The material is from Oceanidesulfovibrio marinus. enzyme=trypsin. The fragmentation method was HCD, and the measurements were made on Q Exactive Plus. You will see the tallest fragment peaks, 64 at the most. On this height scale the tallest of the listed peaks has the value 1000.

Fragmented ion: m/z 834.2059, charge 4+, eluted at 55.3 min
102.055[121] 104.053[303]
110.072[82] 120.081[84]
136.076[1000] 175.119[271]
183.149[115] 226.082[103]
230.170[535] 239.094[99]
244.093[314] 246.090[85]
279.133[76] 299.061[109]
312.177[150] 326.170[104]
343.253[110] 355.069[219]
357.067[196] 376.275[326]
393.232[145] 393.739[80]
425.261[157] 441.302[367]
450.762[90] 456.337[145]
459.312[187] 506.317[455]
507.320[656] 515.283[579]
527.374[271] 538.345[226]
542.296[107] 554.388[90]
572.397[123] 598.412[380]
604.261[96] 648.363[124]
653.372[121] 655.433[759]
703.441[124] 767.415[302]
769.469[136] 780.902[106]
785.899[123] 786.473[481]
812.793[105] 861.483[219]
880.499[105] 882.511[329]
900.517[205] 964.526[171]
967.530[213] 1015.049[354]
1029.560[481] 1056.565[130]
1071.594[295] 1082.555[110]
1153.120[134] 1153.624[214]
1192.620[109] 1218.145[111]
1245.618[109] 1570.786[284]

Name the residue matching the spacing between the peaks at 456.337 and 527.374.
Here the gap is 71.037, a match for alanine (A) with its residue mass of 71.037.

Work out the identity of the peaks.
E immonium at 102.055, M immonium at 104.053, H immonium at 110.072, Y immonium at 136.076, y1 at 175.119, internal NE-H2O at 226.082, intact tag at 230.170, internal NE at 244.093, internal MN at 246.090, y2 at 312.177, internal PID at 326.170, b1 at 343.253, y3 at 425.261, internal TK(tmt)-H2O at 441.302, b2 at 456.337, internal TK(tmt) at 459.312, b3 at 527.374, y4 at 538.345, internal LTK(tmt)-H2O at 554.388, internal LTK(tmt) at 572.397, b4 at 598.412, internal PIDYD at 604.261, y5 at 653.372, b5 at 655.433, y6 at 767.415, y13 2+ at 785.899, b6 at 786.473, y7 at 880.499, b12 2+ at 882.511, b7 at 900.517, y14 2+ at 964.526, y8 at 967.530, y15 2+ at 1015.049, b8 at 1029.560, y16 2+ at 1071.594, y9 at 1082.555, y17 2+ at 1153.120, y17 2+ 13C at 1153.624, b9 at 1192.620, y10 at 1245.618, y13 at 1570.786

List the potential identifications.
(tmt)-ILAAGMNEYLTK(tmt)PIDYDSLNDILHR
Reliability: very high, 99%
Also possible: none close